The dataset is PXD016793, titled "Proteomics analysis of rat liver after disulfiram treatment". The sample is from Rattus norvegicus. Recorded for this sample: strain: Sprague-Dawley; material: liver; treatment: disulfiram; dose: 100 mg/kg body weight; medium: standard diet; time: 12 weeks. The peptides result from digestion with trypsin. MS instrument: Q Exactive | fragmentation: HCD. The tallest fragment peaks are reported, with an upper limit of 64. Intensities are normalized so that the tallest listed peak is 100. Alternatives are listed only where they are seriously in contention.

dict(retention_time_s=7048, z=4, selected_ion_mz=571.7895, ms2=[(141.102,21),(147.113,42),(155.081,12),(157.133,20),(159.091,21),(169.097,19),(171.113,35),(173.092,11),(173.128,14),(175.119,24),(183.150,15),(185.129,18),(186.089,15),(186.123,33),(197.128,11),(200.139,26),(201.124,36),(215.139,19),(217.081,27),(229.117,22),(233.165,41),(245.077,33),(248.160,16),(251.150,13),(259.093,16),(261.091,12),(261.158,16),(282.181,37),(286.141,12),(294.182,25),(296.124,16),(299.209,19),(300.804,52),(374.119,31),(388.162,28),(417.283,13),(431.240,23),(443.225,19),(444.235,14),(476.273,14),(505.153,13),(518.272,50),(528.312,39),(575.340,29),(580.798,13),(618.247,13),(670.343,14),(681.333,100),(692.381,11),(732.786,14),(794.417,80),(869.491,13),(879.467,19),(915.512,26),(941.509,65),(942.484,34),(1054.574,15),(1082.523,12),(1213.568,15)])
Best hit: (+57.02)-LKTQPTDEEMLFIYSHFK
Assignment confidence: 70%
Also possible: LK(+57.02)TQPTDEEMLFIYSHFK [20%]
Source protein: Acyl-CoA-binding protein (Dbi, P11030); Position in protein: 16-33; Organism: Rattus norvegicus; Neutral mass: 2283.129 Da
Peak annotations for the leading candidate:
mz,ion
141.102,b2-18^2
147.113,y1
171.113,b1
282.181,b2-17
294.182,y2
299.209,b2
374.119,int(DEE)
388.162,int(YSH)
431.240,y3
518.272,y4
528.312,b4
681.333,y5
794.417,y6
1054.574,y8